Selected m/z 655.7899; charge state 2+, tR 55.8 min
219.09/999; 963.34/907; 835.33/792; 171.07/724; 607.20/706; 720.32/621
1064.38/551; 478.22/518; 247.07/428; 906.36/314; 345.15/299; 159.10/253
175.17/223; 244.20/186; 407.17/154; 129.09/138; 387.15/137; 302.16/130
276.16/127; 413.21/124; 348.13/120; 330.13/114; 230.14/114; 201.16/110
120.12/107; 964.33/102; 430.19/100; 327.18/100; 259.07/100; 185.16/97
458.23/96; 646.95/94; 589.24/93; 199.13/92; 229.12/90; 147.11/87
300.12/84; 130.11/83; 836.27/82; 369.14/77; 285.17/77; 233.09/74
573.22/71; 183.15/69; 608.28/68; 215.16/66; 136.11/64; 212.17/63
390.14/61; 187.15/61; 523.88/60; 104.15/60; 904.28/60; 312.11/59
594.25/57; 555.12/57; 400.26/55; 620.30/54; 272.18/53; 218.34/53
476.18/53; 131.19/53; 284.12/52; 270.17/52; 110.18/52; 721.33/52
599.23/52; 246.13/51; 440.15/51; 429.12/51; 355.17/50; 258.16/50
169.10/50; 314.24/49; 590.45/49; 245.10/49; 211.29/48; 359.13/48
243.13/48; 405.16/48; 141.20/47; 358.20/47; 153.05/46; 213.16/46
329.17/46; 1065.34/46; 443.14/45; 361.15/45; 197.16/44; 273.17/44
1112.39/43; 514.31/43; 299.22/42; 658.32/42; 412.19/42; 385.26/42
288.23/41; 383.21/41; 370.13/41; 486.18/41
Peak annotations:
104.15,immonium M
175.17,y1
219.09,a2
229.12,b2-18
247.07,b2
258.16,y2-18
259.07,y2-17
276.16,y2
330.13,b3-18
348.13,b3
387.15,b4-18
390.14,y3-17
405.16,b4
407.17,y3
458.23,b5-18
476.18,b5
478.22,y4
573.22,b6-18
589.24,y5-18 or y11-18^2+
607.20,y5
608.28,y5 isotope
646.95,precursor-18^2+
720.32,y6
721.33,y6 isotope
835.33,y7
836.27,y7 isotope
904.28,b9
906.36,y8
963.34,y9
964.33,y9 isotope
1064.38,y10
1065.34,y10 isotope
Possible peptides:
1) DMTGADIEAMTR	0.99
Calculated mass: 1309.5642 Da
Precursor mass error: +0.8 ppm
Share of listed intensity explained: 59%
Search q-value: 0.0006
Termini: one end was not made by the enzyme

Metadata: Species: Salmonella phage SPN3US. Protein digestion was performed with trypsin. Run on Orbitrap Fusion Lumos. MS2 resolution: low (0.5 m/z tolerance).